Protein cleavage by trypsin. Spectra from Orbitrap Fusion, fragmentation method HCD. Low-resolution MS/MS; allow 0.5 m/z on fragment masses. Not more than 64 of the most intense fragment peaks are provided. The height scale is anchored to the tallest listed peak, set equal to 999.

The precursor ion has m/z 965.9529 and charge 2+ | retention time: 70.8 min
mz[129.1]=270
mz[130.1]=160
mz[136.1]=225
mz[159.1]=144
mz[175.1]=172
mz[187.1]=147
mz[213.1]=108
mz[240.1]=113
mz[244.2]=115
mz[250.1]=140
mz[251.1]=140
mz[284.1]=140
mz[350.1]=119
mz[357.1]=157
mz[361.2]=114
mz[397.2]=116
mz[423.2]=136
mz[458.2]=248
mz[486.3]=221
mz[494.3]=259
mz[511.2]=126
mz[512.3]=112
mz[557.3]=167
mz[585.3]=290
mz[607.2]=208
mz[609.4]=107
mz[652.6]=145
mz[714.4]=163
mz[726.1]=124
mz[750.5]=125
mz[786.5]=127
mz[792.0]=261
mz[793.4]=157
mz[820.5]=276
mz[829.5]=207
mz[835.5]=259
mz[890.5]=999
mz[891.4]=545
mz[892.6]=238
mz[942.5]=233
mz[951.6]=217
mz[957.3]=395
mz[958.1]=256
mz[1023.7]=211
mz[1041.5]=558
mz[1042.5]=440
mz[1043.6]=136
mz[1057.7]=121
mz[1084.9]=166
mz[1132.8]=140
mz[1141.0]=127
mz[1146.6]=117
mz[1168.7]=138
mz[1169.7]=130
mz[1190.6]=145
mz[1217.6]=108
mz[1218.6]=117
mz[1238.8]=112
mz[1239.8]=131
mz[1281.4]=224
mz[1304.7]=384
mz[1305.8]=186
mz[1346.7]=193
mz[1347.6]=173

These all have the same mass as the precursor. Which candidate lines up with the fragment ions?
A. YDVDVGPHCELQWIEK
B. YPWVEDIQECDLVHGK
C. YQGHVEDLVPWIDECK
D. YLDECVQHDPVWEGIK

C fits best. Matched ions (b and y): 1 for A, 2 for B, 17 for C and 2 for D.

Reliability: firm, 99%
Ions assigned:
y2	250.1
y4	494.3
y5	607.2
y6	793.4
y7	890.5
y10	1217.6
y10²⁺	609.4
y11	1346.7
y13²⁺	792.0
y14²⁺	820.5
b4	486.3
b5	585.3
b6	714.4
b7	829.5
b8	942.5
b9	1041.5
y1-H2O	129.1
y3-H2O	361.2
a4	458.2
a5	557.3
p-H2O²⁺	957.3
imm(W)	159.1
y7 M+1	891.4
b9 M+1	1042.5
y11 M+1	1347.6